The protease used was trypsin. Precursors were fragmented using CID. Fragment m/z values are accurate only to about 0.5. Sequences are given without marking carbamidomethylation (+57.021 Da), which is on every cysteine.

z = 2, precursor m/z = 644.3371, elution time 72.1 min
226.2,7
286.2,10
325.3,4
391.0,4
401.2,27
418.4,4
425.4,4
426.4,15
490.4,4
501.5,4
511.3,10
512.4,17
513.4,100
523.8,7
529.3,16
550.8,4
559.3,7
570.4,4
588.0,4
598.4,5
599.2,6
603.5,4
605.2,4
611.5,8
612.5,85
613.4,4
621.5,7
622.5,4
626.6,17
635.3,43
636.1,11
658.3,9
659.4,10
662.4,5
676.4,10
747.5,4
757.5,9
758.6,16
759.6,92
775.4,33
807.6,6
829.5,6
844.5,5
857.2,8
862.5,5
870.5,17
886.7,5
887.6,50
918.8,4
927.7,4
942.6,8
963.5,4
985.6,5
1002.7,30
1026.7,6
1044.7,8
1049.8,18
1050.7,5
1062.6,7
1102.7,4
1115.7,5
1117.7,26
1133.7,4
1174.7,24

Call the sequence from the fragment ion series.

Precursor m/z 644.3371, charge 2+, neutral mass 1286.660 Da.

y ions read from the C-terminal end; the starting point is water plus a proton (19.018):
y? 226.2: +207.2 = residues not identified by this step
y? 325.3: +99.1 = V
y? 426.4: +101.1 = T
y? 513.4: +87.0 = S
y? 612.5: +99.1 = V
y? 759.6: +147.1 = F
y? 887.6: +128.0 = K/Q
y? 1002.7: +115.1 = D
y? 1117.7: +115.0 = D
y? 1174.7: +57.0 = G
Step from the last y ion to MH+: 113.0 = L/I

b ions read from the N-terminal end; the starting point is a proton (1.007):
b? 286.2: +285.2 = maybe E + R, or V + W; order not shown
b? 401.2: +115.0 = D
b? 529.3: +128.1 = K/Q
b? 676.4: +147.1 = F
b? 775.4: +99.0 = V
b? 862.5: +87.1 = S
b? 963.5: +101.0 = T
b? 1062.6: +99.1 = V
b? 1133.7: +71.1 = A
Last b ion to MH+ minus water: 136.0 = residues not identified by this step

These singly charged ions give only part of the sequence: LGDD(K/Q)FVSTVA[gap 136.0]. Read L as L or I.

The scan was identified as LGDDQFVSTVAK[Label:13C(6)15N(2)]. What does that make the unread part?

Gap 136.0 -> K[Label:13C(6)15N(2)] (136.109)
The whole peptide comes to 1286.660 Da, against 1286.660 measured.

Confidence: 99%
Fragment ions:
- y2 +AK[Label:13C(6)15N(2)], 226.2
- y3 +V, 325.3
- y4 +T, 426.4
- y5 +S, 513.4
- y6 +V, 612.5
- y7 +F, 759.6
- y8 +Q, 887.6
- y9 +D, 1002.7
- y10 +D, 1117.7
- y11 +G, 1174.7
- y11^2, 588.0
- b3 +LGD, 286.2
- b4 +D, 401.2
- b5 +Q, 529.3
- b6 +F, 676.4
- b7 +V, 775.4
- b8 +S, 862.5
- b9 +T, 963.5
- b10 +V, 1062.6
- b11 +A, 1133.7
- y8-NH3, 870.5
- y9-NH3, 985.6
- b5-H2O, 511.3
- b5-NH3, 512.4
- b6-H2O, 658.3
- b6-NH3, 659.4
- b7-H2O, 757.5
- b8-H2O, 844.5
- b10-H2O, 1044.7
- b11-H2O, 1115.7
- a7, 747.5
- parent-H2O^2, 635.3
- y6 13C, 613.4